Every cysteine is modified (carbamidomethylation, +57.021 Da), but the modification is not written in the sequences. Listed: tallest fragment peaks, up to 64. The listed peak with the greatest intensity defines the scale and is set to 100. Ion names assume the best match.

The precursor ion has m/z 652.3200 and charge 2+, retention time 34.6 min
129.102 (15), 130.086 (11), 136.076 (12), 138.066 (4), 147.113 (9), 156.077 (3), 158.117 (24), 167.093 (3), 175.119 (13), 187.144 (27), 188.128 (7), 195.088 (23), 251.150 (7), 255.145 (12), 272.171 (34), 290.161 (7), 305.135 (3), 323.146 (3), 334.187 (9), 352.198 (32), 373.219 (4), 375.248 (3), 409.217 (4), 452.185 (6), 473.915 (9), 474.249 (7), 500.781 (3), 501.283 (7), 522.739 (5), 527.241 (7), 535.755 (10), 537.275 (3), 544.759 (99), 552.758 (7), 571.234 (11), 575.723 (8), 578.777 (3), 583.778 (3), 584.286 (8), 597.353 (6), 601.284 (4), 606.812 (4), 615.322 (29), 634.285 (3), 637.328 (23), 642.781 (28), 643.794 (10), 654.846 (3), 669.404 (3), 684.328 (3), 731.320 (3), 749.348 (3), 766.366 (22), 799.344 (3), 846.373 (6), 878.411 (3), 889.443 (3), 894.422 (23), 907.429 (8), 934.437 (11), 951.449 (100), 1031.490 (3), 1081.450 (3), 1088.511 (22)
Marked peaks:
mz,ion
175.119,y1
272.171,y2
373.219,y3
637.328,y5
766.366,y6
894.422,y7
951.449,y8
1088.511,y9
544.759,y9^2
352.198,b3
409.217,b4
537.275,b5
255.145,y2-17
535.755,y9-18^2
334.187,b3-18
749.348,b7-18
187.144,a2
167.093,int. HG-28
195.088,int. HG
251.150,int. LH
323.146,int. HGQ
452.185,int. HGQE
136.076,immonium Y
Putative IDs: {"TLHGQETYTPR as its M+1 isotope": "90%"}
Modifications: none
Bond coverage: 8 of 10
Organism: Homo sapiens
Order taken from the database: T1-L2, T7-Y8

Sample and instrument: The sample derives from Homo sapiens. Conditions of this sample: run type: fraction series; strain: HEK293; material: cells; dose: 250 µg peptide; fraction: 06. Peptides were produced with trypsin as the protease. These are HCD spectra.